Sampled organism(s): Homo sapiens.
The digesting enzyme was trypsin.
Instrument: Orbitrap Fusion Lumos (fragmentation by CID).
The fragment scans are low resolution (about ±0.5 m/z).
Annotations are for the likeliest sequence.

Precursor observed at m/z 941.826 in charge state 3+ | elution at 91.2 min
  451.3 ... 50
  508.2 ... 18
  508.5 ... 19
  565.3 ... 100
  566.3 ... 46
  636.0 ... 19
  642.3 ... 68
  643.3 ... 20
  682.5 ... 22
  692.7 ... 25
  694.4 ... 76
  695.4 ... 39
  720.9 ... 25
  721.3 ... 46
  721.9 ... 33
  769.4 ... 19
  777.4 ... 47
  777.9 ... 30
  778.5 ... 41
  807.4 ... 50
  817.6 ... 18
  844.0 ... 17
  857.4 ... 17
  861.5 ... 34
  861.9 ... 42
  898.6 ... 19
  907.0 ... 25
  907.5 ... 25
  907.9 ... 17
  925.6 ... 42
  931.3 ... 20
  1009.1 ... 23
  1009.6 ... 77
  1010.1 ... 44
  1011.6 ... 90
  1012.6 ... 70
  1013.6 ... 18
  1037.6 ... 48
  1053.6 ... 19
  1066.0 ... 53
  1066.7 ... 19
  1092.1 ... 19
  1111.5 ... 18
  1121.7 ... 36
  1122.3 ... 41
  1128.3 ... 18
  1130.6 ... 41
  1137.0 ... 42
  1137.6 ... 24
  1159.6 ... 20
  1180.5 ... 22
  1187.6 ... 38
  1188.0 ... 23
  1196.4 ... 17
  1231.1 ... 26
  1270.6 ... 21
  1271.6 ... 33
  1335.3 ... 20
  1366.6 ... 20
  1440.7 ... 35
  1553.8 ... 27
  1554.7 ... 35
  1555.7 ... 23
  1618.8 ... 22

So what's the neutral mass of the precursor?
Taking the proton mass 1.00728 off the m/z and then multiplying by 3 gives 2822.456 Da.

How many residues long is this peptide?
Length: 21 residues.

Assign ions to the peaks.
y1 +K[+304.2071] at 451.3 | y2 +G at 508.2 | y3 +G at 565.3 | y4 +E at 694.4 | y5 +L at 807.4 | y7 +GF at 1011.6 | y9 +C[+57.0215]V at 1270.6 | y9²⁺ at 636.0 | y10²⁺ +I at 692.7 | y18²⁺ at 1092.1 | b3 +[+304.2071]-SSY at 642.3 | b7 at 1037.6 | b11 at 1440.7 | b11²⁺ at 721.3 | b12 +I at 1553.8 | b12²⁺ at 777.4 | b13²⁺ +C[+57.0215] at 857.4 | b14²⁺ +V at 907.0 | b16²⁺ +GF at 1009.1 | b18²⁺ +LE at 1130.6 | y3+i at 566.3 | b3+i at 643.3 | y4+i at 695.4 | y7+i at 1012.6

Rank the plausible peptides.
[+304.2071]-SSYPGQITGNMIC[+57.0215]VGFLEGGK[+304.2071] (99%)

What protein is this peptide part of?
Trypsin (P00761, Sus scrofa), residues 158 to 178.